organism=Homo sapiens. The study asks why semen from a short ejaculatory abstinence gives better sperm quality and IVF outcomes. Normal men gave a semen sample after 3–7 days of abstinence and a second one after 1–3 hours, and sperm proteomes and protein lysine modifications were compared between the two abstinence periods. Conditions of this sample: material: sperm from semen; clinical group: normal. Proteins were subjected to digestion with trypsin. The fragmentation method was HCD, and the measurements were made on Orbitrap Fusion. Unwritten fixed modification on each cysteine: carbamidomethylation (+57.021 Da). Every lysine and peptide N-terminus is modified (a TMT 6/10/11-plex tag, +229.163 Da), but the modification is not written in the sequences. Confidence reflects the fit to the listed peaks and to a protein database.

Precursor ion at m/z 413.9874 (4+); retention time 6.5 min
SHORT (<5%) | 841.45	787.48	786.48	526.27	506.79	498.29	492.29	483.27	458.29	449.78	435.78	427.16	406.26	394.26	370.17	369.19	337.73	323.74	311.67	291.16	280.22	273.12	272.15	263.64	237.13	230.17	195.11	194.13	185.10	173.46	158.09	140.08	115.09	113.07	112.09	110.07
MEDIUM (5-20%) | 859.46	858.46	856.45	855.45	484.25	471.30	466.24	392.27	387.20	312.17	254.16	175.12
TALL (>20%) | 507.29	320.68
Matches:
#1 KSHSDPRPDR [confident, 99%]
Calculated mass: 1651.9160 Da
Mass error: +2.7 ppm
Share of listed intensity explained: 73%
Taxon: Homo sapiens
Precursor neutral mass: 1651.920 Da
Order not shown by the fragments: K1-S2, P8-D9
Identified fragments: y5++ 320.68 | b5++ 507.29 | y3 387.20 | y1 175.12 | DPRP internal 466.24 | PR internal 254.16 | y5-NH3++ 312.17 | b4++ 449.78 | whole tag 230.17 | b3++ 406.26 | b5-H2O++ 498.29 | y4-NH3 526.27 | y4++ 272.15 | y3-NH3 370.17 | R-NH3 immonium 112.09 | y5-H2O++ 311.67 | y4-NH3++ 263.64 | y3-H2O 369.19 | b2++ 337.73 | H immonium 110.07 | y2-NH3 273.12 | SHSD internal 427.16 | y1-NH3 158.09